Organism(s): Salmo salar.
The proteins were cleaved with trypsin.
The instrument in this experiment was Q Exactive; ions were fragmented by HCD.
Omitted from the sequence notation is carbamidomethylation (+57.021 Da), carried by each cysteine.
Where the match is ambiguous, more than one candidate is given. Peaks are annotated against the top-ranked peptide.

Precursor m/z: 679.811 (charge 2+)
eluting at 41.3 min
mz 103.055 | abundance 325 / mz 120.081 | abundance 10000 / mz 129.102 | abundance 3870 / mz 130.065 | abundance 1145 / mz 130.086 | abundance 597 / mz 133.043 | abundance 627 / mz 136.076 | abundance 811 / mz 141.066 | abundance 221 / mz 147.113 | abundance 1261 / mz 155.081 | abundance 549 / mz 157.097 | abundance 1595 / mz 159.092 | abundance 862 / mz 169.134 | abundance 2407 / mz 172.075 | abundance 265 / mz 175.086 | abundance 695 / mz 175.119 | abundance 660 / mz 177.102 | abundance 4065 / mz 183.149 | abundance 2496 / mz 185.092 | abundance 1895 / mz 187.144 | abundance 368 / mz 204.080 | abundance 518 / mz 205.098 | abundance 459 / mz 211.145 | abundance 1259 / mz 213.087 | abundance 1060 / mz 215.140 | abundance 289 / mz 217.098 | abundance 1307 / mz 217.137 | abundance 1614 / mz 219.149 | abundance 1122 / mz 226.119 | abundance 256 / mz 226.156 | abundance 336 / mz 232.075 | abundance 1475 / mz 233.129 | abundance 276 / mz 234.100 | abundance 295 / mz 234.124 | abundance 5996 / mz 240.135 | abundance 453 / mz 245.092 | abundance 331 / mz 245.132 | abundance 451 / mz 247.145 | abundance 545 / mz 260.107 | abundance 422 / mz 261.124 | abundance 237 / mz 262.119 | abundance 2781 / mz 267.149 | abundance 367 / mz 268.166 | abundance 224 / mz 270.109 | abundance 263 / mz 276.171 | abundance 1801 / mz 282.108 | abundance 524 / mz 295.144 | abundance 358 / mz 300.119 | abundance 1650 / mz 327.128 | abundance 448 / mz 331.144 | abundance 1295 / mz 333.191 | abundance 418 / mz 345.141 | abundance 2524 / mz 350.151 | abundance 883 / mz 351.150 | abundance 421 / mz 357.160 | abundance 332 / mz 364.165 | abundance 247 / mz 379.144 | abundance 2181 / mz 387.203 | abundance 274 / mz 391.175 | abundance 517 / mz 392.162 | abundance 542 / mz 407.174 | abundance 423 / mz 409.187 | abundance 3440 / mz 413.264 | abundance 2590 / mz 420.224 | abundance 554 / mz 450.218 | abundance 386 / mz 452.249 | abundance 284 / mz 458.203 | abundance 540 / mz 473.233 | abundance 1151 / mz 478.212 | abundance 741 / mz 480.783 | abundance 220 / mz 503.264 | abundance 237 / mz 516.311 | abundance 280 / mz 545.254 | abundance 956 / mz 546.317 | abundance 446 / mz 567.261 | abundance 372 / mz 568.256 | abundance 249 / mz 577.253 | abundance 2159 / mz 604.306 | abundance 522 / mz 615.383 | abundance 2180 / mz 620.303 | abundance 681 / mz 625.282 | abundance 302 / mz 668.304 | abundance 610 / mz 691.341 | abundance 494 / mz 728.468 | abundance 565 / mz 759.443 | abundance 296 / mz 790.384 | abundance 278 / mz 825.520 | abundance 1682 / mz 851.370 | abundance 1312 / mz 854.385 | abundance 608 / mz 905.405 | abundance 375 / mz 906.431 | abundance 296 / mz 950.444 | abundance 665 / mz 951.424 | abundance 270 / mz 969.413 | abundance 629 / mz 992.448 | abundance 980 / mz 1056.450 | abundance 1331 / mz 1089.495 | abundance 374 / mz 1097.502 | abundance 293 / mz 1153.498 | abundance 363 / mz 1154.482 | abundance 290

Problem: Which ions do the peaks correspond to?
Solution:
120.081  Imm-F
133.043  Imm-C(cam)
234.124  a(2)
245.092  b(2)-NH3
262.119  b(2)
270.109  PDG internal
327.128  y(4)-H2O
331.144  VCA internal
345.141  y(4)
379.144  CAF internal
391.175  b(3)-H2O
392.162  b(3)-NH3
407.174  FVC internal
409.187  b(3)
473.233  y(5)
478.212  FVCA internal
620.303  y(6)
691.341  y(7)
851.370  y(8)
950.444  y(9)
1097.502  y(10)

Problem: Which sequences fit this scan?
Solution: NFFVCAFKPDGG
How sure: high, 99%

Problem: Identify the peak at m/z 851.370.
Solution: The ion y(8) accounts for m/z 851.370: the last 8 residues (CAFKPDGG), charge 1+.

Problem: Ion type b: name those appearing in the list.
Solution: b2 and b3.

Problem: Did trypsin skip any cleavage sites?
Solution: It has none.